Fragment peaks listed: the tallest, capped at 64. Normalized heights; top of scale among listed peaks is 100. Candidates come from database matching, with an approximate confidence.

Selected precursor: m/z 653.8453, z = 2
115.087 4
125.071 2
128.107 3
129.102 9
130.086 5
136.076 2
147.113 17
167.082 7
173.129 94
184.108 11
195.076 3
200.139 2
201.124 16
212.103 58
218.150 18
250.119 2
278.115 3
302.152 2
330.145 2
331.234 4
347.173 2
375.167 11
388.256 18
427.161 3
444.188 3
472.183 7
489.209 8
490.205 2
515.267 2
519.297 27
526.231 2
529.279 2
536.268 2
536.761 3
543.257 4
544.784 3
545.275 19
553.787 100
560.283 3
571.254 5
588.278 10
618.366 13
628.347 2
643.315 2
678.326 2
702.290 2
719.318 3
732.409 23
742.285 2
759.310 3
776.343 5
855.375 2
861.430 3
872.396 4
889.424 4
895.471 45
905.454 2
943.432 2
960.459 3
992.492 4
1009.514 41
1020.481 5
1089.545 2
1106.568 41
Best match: SIPNYNVMGLAK
Chance of being right: 0.99
Modifications: none; Molecular formula: C58H95N15O17S; Bonds covered: 10 of 11; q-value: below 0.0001; Protein's organism: Photorhabdus laumondii; Precursor neutral mass: 1305.676 Da
Annotated peaks:
147.11  y1
218.15  y2
331.23  y3
388.26  y4
519.30  y5
618.37  y6
732.41  y7
895.47  y8
1009.51  y9
1106.57  y10
553.79  y10^2
201.12  b2
1089.55  b10
129.10  y1-H2O
130.09  y1-NH3
200.14  y2-H2O
992.49  y9-NH3
545.28  y10-NH3^2
173.13  a2
184.11  internal PN-CO
212.10  internal PN
250.12  internal NY-CO
278.12  internal NY
302.15  internal MGL
375.17  internal PNY
489.21  internal PNYN
588.28  internal PNYNV
719.32  internal PNYNVM
136.08  immonium Y
490.21  internal PNYN isotope

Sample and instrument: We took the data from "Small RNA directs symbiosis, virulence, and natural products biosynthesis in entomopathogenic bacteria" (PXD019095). The sample was prepared from Photorhabdus laumondii. For digestion, trypsin was used. Instrument of acquisition: Q Exactive.